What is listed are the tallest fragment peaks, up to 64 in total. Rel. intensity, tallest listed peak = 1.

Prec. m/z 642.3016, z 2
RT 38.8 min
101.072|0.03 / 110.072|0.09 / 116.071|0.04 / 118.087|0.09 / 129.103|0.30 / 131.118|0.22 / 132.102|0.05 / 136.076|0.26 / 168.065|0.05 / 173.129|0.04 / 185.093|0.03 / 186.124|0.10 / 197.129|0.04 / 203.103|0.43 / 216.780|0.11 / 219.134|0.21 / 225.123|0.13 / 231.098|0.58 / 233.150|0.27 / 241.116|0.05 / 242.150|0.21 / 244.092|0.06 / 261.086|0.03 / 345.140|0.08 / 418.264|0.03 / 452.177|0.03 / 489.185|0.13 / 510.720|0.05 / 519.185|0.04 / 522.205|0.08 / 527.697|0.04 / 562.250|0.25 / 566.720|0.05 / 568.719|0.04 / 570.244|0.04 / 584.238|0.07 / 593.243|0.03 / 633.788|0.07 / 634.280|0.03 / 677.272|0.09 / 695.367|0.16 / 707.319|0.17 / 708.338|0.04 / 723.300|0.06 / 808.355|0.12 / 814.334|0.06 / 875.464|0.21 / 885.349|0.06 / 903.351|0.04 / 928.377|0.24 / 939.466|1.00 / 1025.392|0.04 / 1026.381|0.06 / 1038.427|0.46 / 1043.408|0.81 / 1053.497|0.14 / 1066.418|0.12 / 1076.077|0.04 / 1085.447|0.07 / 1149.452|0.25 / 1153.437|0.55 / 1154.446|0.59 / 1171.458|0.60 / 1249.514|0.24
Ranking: {"TENPM[+15.9949]GGYGKTI": 0.99}
Elemental formula: C54H86N14O20S; Monoisotopic mass: 1282.5864 Da; Share of listed intensity explained: 31%; Cleavages seen: 6 of 11; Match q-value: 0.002; Protein match: RuvB-like 1 (RUVBL1, Q9Y265); Location: 143-154; Order taken from the database: T1-E2, P4-M5, G6-Y8, G9-K10
Fragment matches:
m/z 132.10: y(1)
m/z 136.08: imm Y
m/z 203.10: a(2)
m/z 231.10: b(2)
m/z 233.15: y(2)
m/z 345.14: b(3)
m/z 418.26: y(4)
m/z 633.79: parent-NH3 2+
m/z 695.37: y(7)
m/z 875.46: y(9)-CH4SO
m/z 939.47: y(9)
m/z 1053.50: y(10)

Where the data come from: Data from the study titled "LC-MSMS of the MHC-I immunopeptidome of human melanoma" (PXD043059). Sample organism: Homo sapiens. Conditions of this sample: extract: MHC class I immunoprecipitated peptides. Enzyme: none (no digestion step). The peptides were measured on orbitrap.